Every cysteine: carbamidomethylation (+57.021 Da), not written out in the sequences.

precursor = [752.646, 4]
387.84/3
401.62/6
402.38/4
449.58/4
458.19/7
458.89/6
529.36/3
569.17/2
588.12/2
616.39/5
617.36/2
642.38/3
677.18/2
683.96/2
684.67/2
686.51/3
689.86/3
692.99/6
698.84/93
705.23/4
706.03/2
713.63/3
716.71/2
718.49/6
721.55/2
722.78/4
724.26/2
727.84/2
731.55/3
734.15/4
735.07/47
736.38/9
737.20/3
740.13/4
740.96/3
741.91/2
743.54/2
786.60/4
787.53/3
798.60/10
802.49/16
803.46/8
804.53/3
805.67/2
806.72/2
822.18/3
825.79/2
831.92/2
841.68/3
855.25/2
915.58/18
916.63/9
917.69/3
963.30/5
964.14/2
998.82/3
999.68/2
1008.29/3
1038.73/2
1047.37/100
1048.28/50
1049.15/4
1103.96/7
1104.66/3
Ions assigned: 841.68 is y15^2, 1047.37 is y19^2, 698.84 is y19^3, 736.38 is y20^3 +L, 529.36 is b4, 616.39 is b5 +S, 802.49 is b6 +W, 915.58 is b7 +L, 617.36 is b5 isotope, 803.46 is b6 isotope, 916.63 is b7 isotope
Ranking:
* RIMQSWLPANEALLEMIVYHLPSPAK (prob. 90%)
Mods: none; Monoisotopic mass: 3006.5823 Da; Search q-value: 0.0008

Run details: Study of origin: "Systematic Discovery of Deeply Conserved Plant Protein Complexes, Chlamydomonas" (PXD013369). The sample was prepared from Chlamydomonas reinhardtii. Conditions of this sample: run type: fraction series; strain: UTEX 2337 (cell wall-less); material: whole cells; extract: nuclear extract (CelLytic PN kit); method: size exclusion fractionation (BioSep-SEC-s4000), Orbitrap Fusion; fraction: 34. The protease used was trypsin. The fragment scans are low resolution (about ±0.5 m/z).